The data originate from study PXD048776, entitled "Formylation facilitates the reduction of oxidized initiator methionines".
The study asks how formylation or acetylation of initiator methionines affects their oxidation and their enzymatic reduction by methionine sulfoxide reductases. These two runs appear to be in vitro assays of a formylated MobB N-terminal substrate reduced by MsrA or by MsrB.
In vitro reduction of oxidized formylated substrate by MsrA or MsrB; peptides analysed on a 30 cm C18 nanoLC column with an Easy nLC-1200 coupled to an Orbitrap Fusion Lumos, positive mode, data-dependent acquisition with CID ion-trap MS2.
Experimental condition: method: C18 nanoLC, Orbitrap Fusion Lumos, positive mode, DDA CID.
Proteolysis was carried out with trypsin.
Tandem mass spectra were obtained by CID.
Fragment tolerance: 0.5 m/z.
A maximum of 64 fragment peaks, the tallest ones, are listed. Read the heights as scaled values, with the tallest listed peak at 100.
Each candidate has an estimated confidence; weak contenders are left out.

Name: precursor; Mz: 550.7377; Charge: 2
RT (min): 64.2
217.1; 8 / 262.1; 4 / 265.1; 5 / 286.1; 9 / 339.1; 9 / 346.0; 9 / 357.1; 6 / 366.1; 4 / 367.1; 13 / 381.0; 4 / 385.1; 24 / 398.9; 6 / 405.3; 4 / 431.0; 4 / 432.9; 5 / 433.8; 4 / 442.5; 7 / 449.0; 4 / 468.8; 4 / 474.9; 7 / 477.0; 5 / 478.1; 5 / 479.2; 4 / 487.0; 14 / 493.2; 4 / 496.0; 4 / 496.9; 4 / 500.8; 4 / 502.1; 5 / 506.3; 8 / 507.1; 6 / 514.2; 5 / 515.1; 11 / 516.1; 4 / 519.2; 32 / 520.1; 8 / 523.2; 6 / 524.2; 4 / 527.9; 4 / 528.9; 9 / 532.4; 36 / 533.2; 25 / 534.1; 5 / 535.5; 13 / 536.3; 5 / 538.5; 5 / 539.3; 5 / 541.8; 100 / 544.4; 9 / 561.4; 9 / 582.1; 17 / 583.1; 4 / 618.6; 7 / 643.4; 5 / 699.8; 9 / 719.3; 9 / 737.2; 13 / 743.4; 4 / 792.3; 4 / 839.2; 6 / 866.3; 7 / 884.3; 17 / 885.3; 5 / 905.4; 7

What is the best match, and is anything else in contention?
{"DTFW(+31.99)WADK": 0.90}

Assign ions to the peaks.
precursor-H2O 2+ at 541.8, y4 at 519.2, y6 at 884.3, b4 at 582.1, y5 at 737.2, y5-H2O at 719.3, b3-H2O at 346.0, b2 at 217.1, y4 13C at 520.1, y6-H2O at 866.3, b6 at 839.2, y6 13C at 885.3, b4 13C at 583.1, y2 at 262.1